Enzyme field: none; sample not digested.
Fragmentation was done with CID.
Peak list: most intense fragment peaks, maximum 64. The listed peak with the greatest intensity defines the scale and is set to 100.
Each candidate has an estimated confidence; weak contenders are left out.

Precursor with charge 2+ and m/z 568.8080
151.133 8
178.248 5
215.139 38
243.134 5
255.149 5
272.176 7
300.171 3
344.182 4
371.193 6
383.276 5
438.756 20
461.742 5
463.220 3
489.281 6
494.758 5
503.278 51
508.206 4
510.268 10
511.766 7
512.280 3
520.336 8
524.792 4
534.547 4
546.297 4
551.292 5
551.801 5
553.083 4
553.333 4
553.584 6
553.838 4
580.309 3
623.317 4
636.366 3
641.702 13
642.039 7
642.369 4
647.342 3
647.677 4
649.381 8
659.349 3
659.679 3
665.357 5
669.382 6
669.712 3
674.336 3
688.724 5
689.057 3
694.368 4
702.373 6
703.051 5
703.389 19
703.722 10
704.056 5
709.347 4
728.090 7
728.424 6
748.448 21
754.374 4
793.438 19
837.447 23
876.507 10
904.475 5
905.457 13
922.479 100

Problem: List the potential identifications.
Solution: WLKEHVEPV [high]

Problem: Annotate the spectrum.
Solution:
m/z 215.139: y2
m/z 272.176: a2
m/z 300.171: b2
m/z 344.182: y3
m/z 461.742: b7^2
m/z 510.268: b8^2
m/z 580.309: y5
m/z 694.368: b5
m/z 709.347: y6
m/z 793.438: b6
m/z 837.447: y7
m/z 904.475: b7-18
m/z 905.457: b7-17
m/z 922.479: b7

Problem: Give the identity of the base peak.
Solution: Peak at m/z 922.479, assigned b7: the first 7 residues (WLKEHVE), charge 1+.

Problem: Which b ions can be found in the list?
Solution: b2, b5, b6, b7 and b8.